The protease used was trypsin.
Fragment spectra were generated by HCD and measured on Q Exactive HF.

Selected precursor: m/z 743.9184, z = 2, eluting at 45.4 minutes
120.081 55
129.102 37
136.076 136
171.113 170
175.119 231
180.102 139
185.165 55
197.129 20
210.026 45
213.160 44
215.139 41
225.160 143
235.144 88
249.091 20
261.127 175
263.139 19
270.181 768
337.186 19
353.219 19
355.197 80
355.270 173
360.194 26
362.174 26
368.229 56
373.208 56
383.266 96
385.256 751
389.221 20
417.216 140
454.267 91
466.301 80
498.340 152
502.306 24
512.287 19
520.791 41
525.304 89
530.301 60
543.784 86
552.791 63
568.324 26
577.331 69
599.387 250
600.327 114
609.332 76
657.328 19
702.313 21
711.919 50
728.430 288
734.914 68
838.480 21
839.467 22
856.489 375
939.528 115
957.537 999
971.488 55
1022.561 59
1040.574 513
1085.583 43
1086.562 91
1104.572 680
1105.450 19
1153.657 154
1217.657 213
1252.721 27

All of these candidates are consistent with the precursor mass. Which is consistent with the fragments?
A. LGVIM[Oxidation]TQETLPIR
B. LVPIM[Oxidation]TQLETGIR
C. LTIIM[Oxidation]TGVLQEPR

A
Totals of matched b and y ions: 15 for A, 2 for B and 2 for C.

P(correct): 99%
Peak labels:
ion	m/z
y(8)+	957.537
b(3)+	270.181
y(3)+	385.256
y(9)+	1104.572
y(9)-CH4SO+	1040.574
y(7)+	856.489
y(6)+	728.430
y(5)+	599.387
y(1)+	175.119
y(10)+	1217.657
internal IM[Oxidation]	261.127
a(4)+	355.270
b(2)+	171.113
y(10)-CH4SO+	1153.657
y(4)+	498.340
internal GVIM[Oxidation]	417.216
y(8)-H2O+	939.528
y(10)-H2O++	600.327
b(4)+	383.266
y(9)-H2O+	1086.562
y(9)-H2O++	543.784
b(5)-CH4SO+	466.301
y(10)++	609.332
y(10)-CH4SO++	577.331
precursor-H2O++	734.914
y(9)++	552.791
b(5)+	530.301
y(3)-NH3+	368.229
internal VI-CO	185.165
b(9)-H2O+	971.488
precursor-CH4SO++	711.919
internal VI	213.160
y(9)-CH4SO++	520.791
internal TL	215.139
y(11)-CH4SO+	1252.721
internal IM[Oxidation]T	362.174
internal VIM[Oxidation]	360.194
a(5)+	502.306
y(7)-NH3+	839.467
y(7)-H2O+	838.480
internal M[Oxidation]T	249.091
internal TL-H2O	197.129
b(5)-H2O+	512.287